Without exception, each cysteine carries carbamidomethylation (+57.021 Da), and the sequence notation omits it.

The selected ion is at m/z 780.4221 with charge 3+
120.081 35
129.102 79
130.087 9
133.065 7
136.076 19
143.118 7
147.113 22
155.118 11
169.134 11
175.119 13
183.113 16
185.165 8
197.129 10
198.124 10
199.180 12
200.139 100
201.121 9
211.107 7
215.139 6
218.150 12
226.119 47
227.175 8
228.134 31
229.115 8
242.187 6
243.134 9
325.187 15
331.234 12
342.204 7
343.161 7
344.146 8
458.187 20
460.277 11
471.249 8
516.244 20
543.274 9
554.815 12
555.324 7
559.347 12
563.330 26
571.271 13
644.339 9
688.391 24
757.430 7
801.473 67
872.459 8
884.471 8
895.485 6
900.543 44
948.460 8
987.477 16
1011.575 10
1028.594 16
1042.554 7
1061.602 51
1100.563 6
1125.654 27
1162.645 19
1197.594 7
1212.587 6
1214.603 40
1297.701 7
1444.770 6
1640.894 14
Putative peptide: NLDDLKPVFGDPQVIEVELAK
Confidence: firm
Alternative assignments: n/a
Formula: C106H171N25O34
Calculated mass: 2338.2420 Da
Mass error: +1.0 ppm
Explained intensity: 77%
Cleavages seen: 17 of 20
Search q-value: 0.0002
Order not fixed by the main ion series: N1-L2, P7-V8, G10-D11
Ion assignments: 120.081: imm(F), 129.102: y1-H2O, 130.087: y1-NH3, 147.113: y1, 169.134: int. PV-CO, 197.129: int. PV, 198.124: int. PQ-CO, 200.139: a2, 201.121: y2-NH3, 211.107: b2-NH3, 215.139: int. IE-CO, 218.150: y2, 226.119: int. PQ, 228.134: b2, 242.187: int. LK, 243.134: int. IE, 325.187: int. PQV, 331.234: y3, 342.204: int. VIE, 343.161: b3, 344.146: int. LDD, 458.187: b4, 460.277: y4, 471.249: int. IEVE, 516.244: int. PVFGD, 543.274: a5, 554.815: y10-NH3 2+, 559.347: y5, 563.330: y10 2+, 571.271: b5, 688.391: y6, 801.473: y7, 895.485: b8, 900.543: y8, 1011.575: y9-NH3, 1028.594: y9, 1042.554: b9, 1125.654: y10, 1197.594: b11-NH3, 1214.603: b11, 1297.701: y12, 1444.770: y13, 1640.894: y15

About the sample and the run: Peptides were produced with trypsin as the protease. Acquired on Q Exactive HF.